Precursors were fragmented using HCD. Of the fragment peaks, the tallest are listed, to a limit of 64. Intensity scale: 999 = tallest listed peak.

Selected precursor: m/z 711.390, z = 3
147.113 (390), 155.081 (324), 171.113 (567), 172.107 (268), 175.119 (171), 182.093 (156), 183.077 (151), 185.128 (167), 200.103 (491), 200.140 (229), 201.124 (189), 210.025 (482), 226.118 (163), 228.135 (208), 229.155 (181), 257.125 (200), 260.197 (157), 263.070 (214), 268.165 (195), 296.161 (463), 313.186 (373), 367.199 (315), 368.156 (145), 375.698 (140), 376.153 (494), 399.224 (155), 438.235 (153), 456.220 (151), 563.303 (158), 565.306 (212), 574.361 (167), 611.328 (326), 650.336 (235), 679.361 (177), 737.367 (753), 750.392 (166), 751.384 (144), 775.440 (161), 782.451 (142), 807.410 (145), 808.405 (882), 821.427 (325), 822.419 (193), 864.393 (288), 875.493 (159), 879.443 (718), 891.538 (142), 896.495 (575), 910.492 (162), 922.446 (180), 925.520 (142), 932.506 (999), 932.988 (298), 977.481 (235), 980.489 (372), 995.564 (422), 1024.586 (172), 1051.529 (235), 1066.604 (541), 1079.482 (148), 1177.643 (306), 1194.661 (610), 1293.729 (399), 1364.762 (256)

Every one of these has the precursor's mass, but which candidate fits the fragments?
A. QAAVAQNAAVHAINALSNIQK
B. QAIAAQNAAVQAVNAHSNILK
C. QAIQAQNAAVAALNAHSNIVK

Candidate B. The b and y ions that match come to 2 for A, 13 for B and 6 for C.

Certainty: very strong, 99%
Peak labels:
y11 1194.66
y8 896.50
internal AV 171.11
y10 1066.60
b2 200.10
b3-NH3 296.16
y9 995.56
y12 1293.73
y1 147.11
b3 313.19
b9-H2O 821.43
b4-NH3 367.20
y11-NH3 1177.64
a2 172.11
y13 1364.76
internal VQ-CO 200.14
b6-H2O 565.31
internal VQ 228.14
internal NAA 257.13
b9-NH3 822.42
y5 574.36
internal AI 185.13
b8-H2O 750.39
y18^2+ 910.49
y2 260.20
b2-H2O 182.09
b5-NH3 438.24
b2-NH3 183.08
y7 782.45